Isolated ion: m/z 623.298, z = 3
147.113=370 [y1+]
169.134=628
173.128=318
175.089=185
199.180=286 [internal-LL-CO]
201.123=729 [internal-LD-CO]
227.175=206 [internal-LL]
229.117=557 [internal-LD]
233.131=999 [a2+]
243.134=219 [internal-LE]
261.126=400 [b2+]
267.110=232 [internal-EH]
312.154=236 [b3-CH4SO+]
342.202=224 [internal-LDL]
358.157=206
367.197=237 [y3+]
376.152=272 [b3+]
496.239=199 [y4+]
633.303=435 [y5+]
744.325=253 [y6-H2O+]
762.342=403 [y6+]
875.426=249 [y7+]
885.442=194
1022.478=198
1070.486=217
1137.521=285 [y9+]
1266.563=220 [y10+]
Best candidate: M(ox)LDLLEDFLEHEGYK, probability 99%
PTMs: oxidation on M1
Explained intensity: 78%
Bonds covered: 10 of 14
Observed mass: 1866.872 Da

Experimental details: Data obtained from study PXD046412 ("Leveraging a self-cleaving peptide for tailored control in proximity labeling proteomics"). Species sampled: Homo sapiens. Conditions of this sample: material: cells; extract: streptavidin pull-down of biotinylated proteins. The proteins were cleaved with trypsin. Data acquired on Q Exactive HF. These are deconvoluted peaks, so an ion of higher charge, the precursor included, can appear at its 1+ m/z.